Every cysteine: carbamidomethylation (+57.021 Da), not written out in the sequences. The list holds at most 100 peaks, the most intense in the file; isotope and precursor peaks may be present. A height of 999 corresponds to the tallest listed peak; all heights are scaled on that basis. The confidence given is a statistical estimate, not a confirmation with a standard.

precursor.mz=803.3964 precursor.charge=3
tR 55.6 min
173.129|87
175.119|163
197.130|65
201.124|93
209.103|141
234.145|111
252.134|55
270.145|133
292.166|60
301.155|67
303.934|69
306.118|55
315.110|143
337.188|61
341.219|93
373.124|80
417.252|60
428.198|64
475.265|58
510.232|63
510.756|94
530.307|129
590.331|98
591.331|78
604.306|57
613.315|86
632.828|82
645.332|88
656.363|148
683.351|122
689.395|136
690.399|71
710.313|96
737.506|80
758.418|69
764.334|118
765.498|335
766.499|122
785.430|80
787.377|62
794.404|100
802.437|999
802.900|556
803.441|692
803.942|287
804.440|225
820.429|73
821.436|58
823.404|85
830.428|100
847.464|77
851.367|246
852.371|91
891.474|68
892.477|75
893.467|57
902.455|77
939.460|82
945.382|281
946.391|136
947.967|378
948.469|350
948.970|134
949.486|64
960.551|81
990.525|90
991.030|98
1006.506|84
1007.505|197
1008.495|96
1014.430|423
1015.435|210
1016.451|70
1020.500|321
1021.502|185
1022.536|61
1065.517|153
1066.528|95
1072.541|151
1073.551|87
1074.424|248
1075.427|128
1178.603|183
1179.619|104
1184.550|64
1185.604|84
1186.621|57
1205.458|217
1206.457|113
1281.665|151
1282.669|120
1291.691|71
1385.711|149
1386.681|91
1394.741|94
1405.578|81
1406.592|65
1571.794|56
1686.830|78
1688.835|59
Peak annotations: y1 at 175.119, b2-H2O at 197.130, y5 at 475.265, y6 at 604.306, b12-NH3^2 at 632.828, a7 at 737.506, y7 at 764.334, b7 at 765.498, b7 13C at 766.499, y8 at 851.367, y8 13C at 852.371, y9 at 1014.430, y9 13C at 1015.435, y11 at 1184.550, b12 at 1281.665, b12 13C at 1282.669, b13 at 1394.741
Rank 1: LTLRPALPCDSGIYSCEAAGTR, 99%
Modifications: only the fixed ones
Elemental formula: C101H166N30O34S2
Error: +2.1 ppm
Share of listed intensity explained: 18%
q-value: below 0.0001
Protein: Obscurin, cytoskeletal calmodulin and titin-interacting RhoGEF (Obscn, A0A571BEB2)
Residues: 176-197
Apparently also in the isolation window: GPCIIYNEDNGIIK (2+, m/z 803.40): b3 at 315.110, b4 at 428.198, y8 at 902.455, y9 at 1065.517, y10 at 1178.603, y11 at 1291.691

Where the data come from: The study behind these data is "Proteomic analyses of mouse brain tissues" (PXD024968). Organism: Mus musculus. Digestion: trypsin. MS/MS on Q Exactive HF, fragmentation by HCD.